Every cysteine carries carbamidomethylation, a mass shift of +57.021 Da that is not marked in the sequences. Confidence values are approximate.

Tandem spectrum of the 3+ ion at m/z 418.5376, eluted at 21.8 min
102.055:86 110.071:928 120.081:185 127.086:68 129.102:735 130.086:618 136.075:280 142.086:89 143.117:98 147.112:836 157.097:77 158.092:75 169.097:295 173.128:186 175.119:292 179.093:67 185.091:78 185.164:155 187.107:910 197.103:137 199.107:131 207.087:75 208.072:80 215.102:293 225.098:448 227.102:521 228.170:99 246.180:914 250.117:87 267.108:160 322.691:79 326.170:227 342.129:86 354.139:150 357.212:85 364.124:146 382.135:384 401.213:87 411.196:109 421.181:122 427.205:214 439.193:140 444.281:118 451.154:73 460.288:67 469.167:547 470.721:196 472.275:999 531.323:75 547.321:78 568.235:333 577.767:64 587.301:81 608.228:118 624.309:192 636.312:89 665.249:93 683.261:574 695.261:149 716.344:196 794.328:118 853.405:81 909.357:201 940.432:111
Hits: {"VDVSHEDPEVK": 0.99}
Modified residues: none
Elemental formula: C53H84N14O21
Monoisotopic mass: 1252.5935 Da
Error: -2.1 ppm
Intensity explained: 69%
Bonds covered: 9 of 10
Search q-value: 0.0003
Measured neutral mass: 1252.591 Da
Order taken from the database: P8-E9
What each peak is:
102.055 86 immonium E
110.071 928 immonium H
120.081 185 none
127.086 68 none
129.102 735 y1-H2O
130.086 618 y1-NH3
136.075 280 none
142.086 89 none
143.117 98 none
147.112 836 y1
157.097 77 none
158.092 75 none
169.097 295 none
173.128 186 none
175.119 292 none
179.093 67 none
185.091 78 none
185.164 155 none
187.107 910 a2
197.103 137 internal SH-CO
199.107 131 internal PE-CO
207.087 75 internal SH-H2O
208.072 80 none
215.102 293 b2
225.098 448 internal SH
227.102 521 internal PE
228.170 99 y2-H2O
246.180 914 y2
250.117 87 none
267.108 160 internal HE
322.691 79 none
326.170 227 internal PEV
342.129 86 internal EDP
354.139 150 internal SHE
357.212 85 y3-H2O
364.124 146 internal HED-H2O
382.135 384 internal HED
401.213 87 none
411.196 109 none
421.181 122 none
427.205 214 y7++
439.193 140 internal DVSH
444.281 118 none
451.154 73 none
460.288 67 none
469.167 547 internal SHED
470.721 196 y8++
472.275 999 y4
531.323 75 none
547.321 78 none
568.235 333 none
577.767 64 y10++
587.301 81 y5
608.228 118 none
624.309 192 none
636.312 89 none
665.249 93 none
683.261 574 none
695.261 149 none
716.344 196 y6
794.328 118 none
853.405 81 y7
909.357 201 none
940.432 111 y8

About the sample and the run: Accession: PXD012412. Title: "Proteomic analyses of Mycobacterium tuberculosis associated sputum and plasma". The study covers Mycobacterium tuberculosis and Homo sapiens. Recorded for this sample: extract: FASP tryptic digest. Peptides were generated by digestion with trypsin. Measured on Q Exactive (HCD).